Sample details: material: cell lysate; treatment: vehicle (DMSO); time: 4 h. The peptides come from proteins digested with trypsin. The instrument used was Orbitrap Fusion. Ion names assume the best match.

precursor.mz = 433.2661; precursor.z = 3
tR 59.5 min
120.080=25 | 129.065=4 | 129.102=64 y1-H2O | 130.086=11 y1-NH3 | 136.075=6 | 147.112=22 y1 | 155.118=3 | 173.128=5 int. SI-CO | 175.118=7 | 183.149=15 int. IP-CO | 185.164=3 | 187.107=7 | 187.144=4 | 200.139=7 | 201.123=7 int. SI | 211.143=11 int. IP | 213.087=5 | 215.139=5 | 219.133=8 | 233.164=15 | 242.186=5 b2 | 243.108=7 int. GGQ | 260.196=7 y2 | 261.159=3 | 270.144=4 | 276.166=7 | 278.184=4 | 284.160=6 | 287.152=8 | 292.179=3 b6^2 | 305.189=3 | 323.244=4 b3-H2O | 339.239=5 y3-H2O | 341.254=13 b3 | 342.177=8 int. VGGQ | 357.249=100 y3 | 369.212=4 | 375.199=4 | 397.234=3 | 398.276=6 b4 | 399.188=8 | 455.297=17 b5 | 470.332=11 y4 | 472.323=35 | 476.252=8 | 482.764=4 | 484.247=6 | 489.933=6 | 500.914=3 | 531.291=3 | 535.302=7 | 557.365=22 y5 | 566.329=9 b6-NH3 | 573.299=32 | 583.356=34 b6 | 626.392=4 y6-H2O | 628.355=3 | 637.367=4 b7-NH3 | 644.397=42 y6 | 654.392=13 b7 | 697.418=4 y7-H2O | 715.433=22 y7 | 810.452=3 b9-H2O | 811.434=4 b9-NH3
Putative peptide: KLVGGQASSIPLK
Estimated probability: 0.99
Competing matches: none close
Mods: none; Elemental formula: C58H104N16O17; Calculated monoisotopic mass: 1296.7765 Da; Share of listed intensity explained: 65%; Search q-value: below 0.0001; Taxon: [Clostridium] asparagiforme; Stretches of unproven order: K1-L2